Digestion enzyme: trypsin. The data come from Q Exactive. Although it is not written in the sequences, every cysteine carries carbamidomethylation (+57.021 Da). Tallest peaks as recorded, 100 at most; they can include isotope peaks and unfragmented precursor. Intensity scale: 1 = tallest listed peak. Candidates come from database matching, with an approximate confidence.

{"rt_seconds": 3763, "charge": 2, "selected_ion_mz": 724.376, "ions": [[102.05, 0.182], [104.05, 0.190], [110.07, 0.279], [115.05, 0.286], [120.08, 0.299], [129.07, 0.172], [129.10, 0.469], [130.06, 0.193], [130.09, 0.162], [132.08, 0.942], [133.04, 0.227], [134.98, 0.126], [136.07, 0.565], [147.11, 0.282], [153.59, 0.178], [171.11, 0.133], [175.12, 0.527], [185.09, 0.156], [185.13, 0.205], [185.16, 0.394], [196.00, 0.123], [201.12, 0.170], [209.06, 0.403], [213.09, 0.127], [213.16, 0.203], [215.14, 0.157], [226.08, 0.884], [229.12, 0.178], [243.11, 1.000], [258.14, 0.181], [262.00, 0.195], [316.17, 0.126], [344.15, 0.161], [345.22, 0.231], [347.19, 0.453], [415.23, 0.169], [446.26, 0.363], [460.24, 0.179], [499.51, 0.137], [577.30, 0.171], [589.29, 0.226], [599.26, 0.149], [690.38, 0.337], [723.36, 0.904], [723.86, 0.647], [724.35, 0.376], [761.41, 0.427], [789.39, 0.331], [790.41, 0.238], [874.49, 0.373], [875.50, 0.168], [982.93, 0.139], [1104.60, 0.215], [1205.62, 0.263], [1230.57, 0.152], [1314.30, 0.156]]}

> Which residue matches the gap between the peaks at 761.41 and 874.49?
A residue mass of 113.08, that of leucine or isoleucine (L/I), matches the observed gap of 113.08.

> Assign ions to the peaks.
147.11 = y(1), 347.19 = y(3), 446.26 = y(4), 577.30 = y(5), 690.38 = y(6), 761.41 = y(7), 874.49 = y(8), 1104.60 = y(10), 1205.62 = y(11), 243.11 = b(2), 344.15 = b(3), 129.10 = y(1)-H2O, 130.09 = y(1)-NH3, 258.14 = y(2)-H2O, 226.08 = b(2)-NH3, 316.17 = a(3), 102.05 = imm(E), 104.05 = imm(M), 875.50 = y(8) M+1

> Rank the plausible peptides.
NQTTELALMVAEK (confident)

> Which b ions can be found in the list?
b2 and b3.

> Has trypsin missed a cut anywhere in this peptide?
Count: 0.

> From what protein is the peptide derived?
ATP synthase subunit b (atpF, A0A0K2GI75), residues 128 to 140.

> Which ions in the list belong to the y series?
y1, y3, y4, y5, y6, y7, y8, y10 and y11.